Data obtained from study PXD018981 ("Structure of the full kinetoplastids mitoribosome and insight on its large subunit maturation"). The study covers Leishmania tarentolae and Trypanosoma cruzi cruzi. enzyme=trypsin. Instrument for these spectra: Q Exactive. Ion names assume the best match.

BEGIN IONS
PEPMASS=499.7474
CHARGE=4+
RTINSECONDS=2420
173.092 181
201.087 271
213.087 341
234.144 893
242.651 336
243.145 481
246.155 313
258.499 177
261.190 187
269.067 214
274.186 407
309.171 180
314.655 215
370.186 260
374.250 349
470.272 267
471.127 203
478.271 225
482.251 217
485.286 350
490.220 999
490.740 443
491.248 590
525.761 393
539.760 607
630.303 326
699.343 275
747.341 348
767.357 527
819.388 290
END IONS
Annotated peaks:
* 246.155 = y2
* 374.250 = y3
* 309.171 = y5++
* 819.388 = y7
* 470.272 = b4
* 630.303 = b5
* 767.357 = b6
* 490.220 = b8++
* 539.760 = b9++
* 485.286 = y4-NH3
* 243.145 = y4-NH3++
* 213.087 = internal PD
Matches:
* RALEC(+57.02)HPDVVSDDQKAR | confident, 99%
Modified residues: carbamidomethylation on C5
Chemical formula: C81H134N28O29S
Calculated mass: 1994.9592 Da
Intensity explained: 46%
Cleavages seen: 9 of 16
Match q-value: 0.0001